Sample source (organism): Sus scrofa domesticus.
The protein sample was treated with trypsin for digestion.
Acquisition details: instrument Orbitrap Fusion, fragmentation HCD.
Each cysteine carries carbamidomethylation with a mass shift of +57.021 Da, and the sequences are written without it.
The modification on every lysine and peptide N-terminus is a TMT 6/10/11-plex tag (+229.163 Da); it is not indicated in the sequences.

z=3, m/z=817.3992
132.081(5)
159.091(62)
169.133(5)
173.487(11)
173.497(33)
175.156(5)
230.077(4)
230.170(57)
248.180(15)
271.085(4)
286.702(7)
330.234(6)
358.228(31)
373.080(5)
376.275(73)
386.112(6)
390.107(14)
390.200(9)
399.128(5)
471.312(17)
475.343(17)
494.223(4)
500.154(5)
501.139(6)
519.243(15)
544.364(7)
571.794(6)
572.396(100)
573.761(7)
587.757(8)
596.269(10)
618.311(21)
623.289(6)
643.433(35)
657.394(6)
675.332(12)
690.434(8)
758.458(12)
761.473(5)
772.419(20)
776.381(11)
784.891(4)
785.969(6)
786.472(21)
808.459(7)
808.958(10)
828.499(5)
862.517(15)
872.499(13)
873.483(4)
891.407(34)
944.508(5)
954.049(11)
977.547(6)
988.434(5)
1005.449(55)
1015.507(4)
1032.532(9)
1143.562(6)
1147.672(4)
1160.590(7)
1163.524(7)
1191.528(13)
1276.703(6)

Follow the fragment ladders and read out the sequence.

With m/z 817.3992 and charge 3+, the precursor has a neutral mass of 2449.176 Da.

y ladder from the C-terminus, baseline water + proton = 19.018:
y1 376.275: +357.257 = K(+229.16)
y2 475.343: +99.068 = V
y3 572.396: +97.053 = P
y4 643.433: +71.037 = A
y5 758.458: +115.025 = D
y6 872.499: +114.041 = N
y7 1032.532: +160.033 = C(+57.02)
y8 1160.590: +128.058 = Q
Step from the last y ion to MH+: 1289.59 = a gap, not read here

Reading the b ions from the N-terminus, with a proton (1.007) as the start:
b1 390.200: +389.193 = C(+57.02) with the terminal +229.16
b2 519.243: +129.043 = E
b3 618.311: +99.068 = V
b4 675.332: +57.021 = G
b5 776.381: +101.049 = T
b6 891.407: +115.026 = D
b7 1005.449: +114.042 = N
b8 1191.528: +186.079 = W

Across the two ladders, b 1191.528 to the complement of y 1160.590: 99.07 = V

The matched peptide is CEVGTDNWVQCNDAPVK, calculated mass 2449.177 Da.

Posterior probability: 99%
Ion assignments: 159.091 imm(W) | 230.077 int DN | 230.170 cleaved tag | 286.702 y3^2+ | 376.275 y1 | 390.107 int CND | 390.200 b1 | 475.343 y2 | 519.243 b2 | 571.794 y8-H2O^2+ | 572.396 y3 | 618.311 b3 | 643.433 y4 | 675.332 b4 | 758.458 y5 | 776.381 b5 | 872.499 y6 | 891.407 b6 | 1005.449 b7 | 1015.507 y7-NH3 | 1032.532 y7 | 1143.562 y8-NH3 | 1160.590 y8 | 1191.528 b8